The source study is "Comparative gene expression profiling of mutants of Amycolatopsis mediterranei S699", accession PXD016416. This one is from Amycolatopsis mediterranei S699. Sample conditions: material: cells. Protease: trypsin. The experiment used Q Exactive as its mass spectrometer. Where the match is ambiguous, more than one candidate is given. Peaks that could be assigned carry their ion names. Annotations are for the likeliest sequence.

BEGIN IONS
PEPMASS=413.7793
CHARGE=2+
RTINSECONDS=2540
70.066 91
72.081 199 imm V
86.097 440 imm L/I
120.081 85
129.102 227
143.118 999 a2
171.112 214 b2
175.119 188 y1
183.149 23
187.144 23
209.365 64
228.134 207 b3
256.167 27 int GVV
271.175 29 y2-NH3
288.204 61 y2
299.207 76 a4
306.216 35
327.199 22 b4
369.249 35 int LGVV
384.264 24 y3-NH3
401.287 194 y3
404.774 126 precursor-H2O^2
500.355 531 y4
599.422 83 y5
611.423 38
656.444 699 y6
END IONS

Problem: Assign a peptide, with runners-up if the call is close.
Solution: GLGVVLIR (confidence 0.99)

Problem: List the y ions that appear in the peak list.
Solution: y1, y2, y3, y4, y5 and y6.

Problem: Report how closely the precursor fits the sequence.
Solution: Theoretical m/z 413.7791; mass error +0.5 ppm.

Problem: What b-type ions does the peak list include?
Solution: b2, b3 and b4.

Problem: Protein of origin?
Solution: Adenine phosphoribosyltransferase (apt, A0A9R0P045), residues 73 to 80.